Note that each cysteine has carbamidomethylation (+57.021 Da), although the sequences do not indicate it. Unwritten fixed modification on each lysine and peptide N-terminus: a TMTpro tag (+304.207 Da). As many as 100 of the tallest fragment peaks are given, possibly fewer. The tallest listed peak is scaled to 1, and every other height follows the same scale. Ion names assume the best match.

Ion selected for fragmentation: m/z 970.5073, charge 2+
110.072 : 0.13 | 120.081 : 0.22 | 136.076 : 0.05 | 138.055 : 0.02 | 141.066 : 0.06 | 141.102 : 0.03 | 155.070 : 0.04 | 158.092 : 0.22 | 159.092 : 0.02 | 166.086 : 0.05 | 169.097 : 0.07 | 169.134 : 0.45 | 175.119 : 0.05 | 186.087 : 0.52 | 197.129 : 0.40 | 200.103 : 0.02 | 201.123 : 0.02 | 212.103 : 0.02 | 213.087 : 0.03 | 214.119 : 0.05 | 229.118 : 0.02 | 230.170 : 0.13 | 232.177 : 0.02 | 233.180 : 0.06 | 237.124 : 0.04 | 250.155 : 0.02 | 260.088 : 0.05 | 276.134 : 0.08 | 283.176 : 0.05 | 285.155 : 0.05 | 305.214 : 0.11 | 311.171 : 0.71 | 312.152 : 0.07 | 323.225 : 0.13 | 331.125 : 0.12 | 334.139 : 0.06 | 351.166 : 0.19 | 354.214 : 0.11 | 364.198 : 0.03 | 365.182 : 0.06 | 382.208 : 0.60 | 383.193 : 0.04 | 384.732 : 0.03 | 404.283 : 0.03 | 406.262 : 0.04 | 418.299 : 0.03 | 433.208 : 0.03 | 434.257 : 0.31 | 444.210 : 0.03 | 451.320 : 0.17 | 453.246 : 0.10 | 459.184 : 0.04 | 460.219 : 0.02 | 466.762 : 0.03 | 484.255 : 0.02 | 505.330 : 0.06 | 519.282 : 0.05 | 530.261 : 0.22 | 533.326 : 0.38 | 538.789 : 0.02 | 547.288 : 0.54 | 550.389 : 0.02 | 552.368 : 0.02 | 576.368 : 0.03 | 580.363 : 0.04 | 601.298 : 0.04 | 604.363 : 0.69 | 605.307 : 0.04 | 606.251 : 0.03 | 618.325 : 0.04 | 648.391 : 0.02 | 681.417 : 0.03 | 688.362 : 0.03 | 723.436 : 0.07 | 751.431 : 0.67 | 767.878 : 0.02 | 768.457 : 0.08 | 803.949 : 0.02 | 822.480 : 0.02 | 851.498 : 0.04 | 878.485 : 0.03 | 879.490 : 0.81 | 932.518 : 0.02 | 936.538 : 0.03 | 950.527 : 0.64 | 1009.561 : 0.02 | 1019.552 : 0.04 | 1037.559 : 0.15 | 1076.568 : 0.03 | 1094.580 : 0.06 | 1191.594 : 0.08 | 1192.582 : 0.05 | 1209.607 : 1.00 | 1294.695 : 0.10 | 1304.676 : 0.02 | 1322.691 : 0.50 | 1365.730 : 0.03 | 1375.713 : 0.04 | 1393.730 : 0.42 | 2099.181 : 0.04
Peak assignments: y1 = 166.09; y2 = 237.12; y3 = 351.17; y5 = 547.29; y6 = 618.33; b1 = 434.26; b2 = 533.33; b3 = 604.36; b4 = 751.43; b5 = 879.49; b6 = 950.53; b7 = 1037.56; b8 = 1094.58; b9 = 1209.61; b10 = 1322.69; b11 = 1393.73; y3-17 = 334.14; y4-17 = 433.21; y5-17 = 530.26; y6-17 = 601.30; b6-18 = 932.52; b7-18 = 1019.55; b8-18 = 1076.57; b9-18 = 1191.59; b9-17 = 1192.58; b10-18 = 1304.68; b11-18 = 1375.71; a1 = 406.26; a2 = 505.33; a3 = 576.37; a4 = 723.44; a5 = 851.50; a7 = 1009.56; a10 = 1294.70; a11 = 1365.73; AP-28 internal = 141.10; NA-28 internal = 158.09; AP internal = 169.10; PV-28 internal = 169.13; NA internal = 186.09; PV internal = 197.13; QA internal = 200.10; DL-28 internal = 201.12; VN internal = 214.12; DL internal = 229.12; SGD internal = 260.09; FQ internal = 276.13; VNA internal = 285.16; PVN internal = 311.17; ASGD internal = 331.13; APVN internal = 382.21; Imm-F = 120.08; intact tag = 305.21
Putative IDs: {"EVAFQASGDLAPVNAF": "secure"}
PTMs: only the fixed ones; Molecular formula: C82[13C]7H135N19[15N]2O27; Error: -0.6 ppm; Explained intensity: 84%; Cleavages seen: 14 of 15; Organism: Python bivittatus; Precursor neutral mass: 1939.000 Da; Order not fixed by the main ion series: P12-V13

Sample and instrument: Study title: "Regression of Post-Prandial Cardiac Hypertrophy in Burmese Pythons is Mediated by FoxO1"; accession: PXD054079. This one is from Python bivittatus. The sample: material: heart ventricle tissue; mixed: pooled feeding timepoints (TMT multiplex). Protease: trypsin. Data were collected on Q Exactive HF-X. Fragment m/z values are singly charged equivalents where a charge could be assigned, and as recorded otherwise.